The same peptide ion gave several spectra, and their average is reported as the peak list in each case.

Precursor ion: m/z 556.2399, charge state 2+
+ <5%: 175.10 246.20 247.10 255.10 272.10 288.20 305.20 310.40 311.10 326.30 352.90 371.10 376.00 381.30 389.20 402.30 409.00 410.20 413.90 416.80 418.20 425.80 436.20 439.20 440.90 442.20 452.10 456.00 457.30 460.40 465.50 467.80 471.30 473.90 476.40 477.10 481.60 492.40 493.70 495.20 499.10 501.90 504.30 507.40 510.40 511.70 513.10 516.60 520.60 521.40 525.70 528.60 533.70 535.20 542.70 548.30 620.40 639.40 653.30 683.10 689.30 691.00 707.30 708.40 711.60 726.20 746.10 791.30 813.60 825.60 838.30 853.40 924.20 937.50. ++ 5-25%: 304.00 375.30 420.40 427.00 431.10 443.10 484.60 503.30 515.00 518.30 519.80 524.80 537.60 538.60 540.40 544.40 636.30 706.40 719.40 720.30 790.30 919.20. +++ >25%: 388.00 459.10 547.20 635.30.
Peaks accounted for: [(175.10, "y1+"), (304.00, "y2+"), (375.30, "y3+"), (538.60, "y4+"), (635.30, "y5+"), (706.40, "y6+"), (853.40, "y7+"), (477.10, "b4+"), (388.00, "b3-H2O+"), (459.10, "b4-H2O+"), (719.40, "b6-H2O+"), (790.30, "b7-H2O+"), (547.20, "parent-H2O++"), (636.30, "y5+ isotope"), (707.30, "y6+ isotope"), (791.30, "b7-H2O+ isotope")]
Putative IDs:
1) EEM(ox)APYAER [0.99]
Modifications: oxidation on M3
Chemical formula: C46H70N12O18S
Calculated monoisotopic mass: 1110.4652 Da
Organism: Schizosaccharomyces pombe
Residues whose order the peaks leave open: none

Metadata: The sample derives from Schizosaccharomyces pombe. Ion dissociation was performed by CID. Fragment masses are of low resolution, good to about 0.5 m/z.